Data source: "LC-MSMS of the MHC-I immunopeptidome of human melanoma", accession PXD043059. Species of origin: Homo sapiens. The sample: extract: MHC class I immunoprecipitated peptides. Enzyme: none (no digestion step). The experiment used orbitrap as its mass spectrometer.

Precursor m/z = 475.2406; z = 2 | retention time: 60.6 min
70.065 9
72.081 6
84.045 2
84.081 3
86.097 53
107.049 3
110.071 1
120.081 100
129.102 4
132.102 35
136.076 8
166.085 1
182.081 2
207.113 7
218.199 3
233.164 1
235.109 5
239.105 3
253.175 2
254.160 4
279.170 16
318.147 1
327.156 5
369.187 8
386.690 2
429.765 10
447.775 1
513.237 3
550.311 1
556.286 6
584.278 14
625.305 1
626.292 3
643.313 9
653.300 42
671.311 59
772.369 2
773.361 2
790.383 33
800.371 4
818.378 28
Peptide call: RPDGSASFL, confident, 99%
Theoretical neutral mass: 948.4665 Da | Precursor error: +0.2 ppm | Explained intensity: 87% | Bond coverage: 6 of 8 | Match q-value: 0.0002 | Protein: Exosome complex component RRP46 (EXOSC5, Q9NQT4) | Position in protein: 40-48 | Taxon: Homo sapiens
Marked peaks: imm(P) at 70.065; imm(L/I) at 86.097; imm(F) at 120.081; y1 at 132.102; int SF-CO at 207.113; int SF at 235.109; b2 at 254.160; y2 at 279.170; b7-H2O^2+ at 327.156; b3 at 369.187; b5 at 513.237; a6 at 556.286; b6 at 584.278; a7 at 643.313; b7-H2O at 653.300; b7 at 671.311; a8 at 790.383; b8-H2O at 800.371; b8 at 818.378